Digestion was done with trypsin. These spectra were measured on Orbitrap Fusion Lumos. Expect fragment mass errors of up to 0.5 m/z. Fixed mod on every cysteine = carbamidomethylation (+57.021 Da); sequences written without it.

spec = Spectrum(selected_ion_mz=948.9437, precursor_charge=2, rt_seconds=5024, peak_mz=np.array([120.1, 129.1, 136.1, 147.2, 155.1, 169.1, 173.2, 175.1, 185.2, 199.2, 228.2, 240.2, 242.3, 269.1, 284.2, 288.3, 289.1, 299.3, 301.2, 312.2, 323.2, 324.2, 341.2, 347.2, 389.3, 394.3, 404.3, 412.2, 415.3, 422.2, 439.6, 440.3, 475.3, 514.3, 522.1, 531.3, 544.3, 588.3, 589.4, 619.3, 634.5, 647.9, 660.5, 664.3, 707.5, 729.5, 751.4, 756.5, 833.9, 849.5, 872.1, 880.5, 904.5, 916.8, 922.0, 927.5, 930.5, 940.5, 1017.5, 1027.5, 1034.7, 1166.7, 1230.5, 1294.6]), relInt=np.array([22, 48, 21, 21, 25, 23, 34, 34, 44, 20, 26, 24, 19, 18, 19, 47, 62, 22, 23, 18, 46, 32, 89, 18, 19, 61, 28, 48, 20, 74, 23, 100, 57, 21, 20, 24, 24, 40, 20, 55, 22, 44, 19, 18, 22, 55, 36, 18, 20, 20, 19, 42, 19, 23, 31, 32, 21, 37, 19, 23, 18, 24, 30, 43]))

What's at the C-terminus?
The residue is arginine (R).

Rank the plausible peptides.
(pyro)-QQTVYGPLM(ox)EYIADNR (confident)

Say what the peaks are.
m/z 175.1: y1 +R
m/z 289.1: y2 +N
m/z 404.3: y3 +D
m/z 475.3: y4 +A
m/z 588.3: y5 +I
m/z 751.4: y6 +Y
m/z 880.5: y7 +E
m/z 1027.5: y8 +M(ox)
m/z 514.3: y8++
m/z 619.3: y10++ +PL
m/z 1294.6: y11 +G
m/z 647.9: y11++
m/z 729.5: y12++ +Y
m/z 240.2: b2 +(pyro)-QQ
m/z 341.2: b3 +T
m/z 440.3: b4 +V
m/z 1017.5: b9
m/z 323.2: b3-H2O
m/z 422.2: b4-H2O
m/z 412.2: a4
m/z 136.1: imm Y
m/z 589.4: y5 isotope

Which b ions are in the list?
b2, b3, b4 and b9.

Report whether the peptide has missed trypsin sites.
None.